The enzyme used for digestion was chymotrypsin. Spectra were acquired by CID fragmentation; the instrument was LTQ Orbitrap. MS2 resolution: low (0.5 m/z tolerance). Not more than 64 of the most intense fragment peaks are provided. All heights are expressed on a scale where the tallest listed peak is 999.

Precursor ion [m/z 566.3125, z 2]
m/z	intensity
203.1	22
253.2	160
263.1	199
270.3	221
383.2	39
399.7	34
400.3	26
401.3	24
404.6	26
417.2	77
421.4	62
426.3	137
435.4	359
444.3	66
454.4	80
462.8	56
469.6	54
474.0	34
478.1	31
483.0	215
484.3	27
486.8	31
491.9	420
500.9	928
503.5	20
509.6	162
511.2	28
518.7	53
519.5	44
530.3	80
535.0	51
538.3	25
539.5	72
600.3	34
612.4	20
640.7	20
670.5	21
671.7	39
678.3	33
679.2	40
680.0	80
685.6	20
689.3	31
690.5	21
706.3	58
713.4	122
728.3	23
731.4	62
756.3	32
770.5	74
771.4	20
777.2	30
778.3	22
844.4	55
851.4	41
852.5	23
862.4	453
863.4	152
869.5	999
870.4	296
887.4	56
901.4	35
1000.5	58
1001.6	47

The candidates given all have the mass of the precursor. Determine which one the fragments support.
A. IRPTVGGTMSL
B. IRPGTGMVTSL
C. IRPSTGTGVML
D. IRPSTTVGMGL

Selected: C, IRPSTGTGVML.

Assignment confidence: near certain
Peaks accounted for: b2-17 253.2, y2 263.1, b2 270.3, a4 or b9-18(2+) 426.3, b9(2+) 435.4, b10-18(2+) 491.9, b10(2+) or y10-18(2+) 500.9, y10(2+) 509.6, b5-17 538.3, b6 612.4, y7 678.3, b7 713.4, b8 770.5, b8 isotope 771.4, y9-18 844.4, b9-18 851.4, y9 862.4, y9 isotope 863.4, b9 869.5, b9 isotope 870.4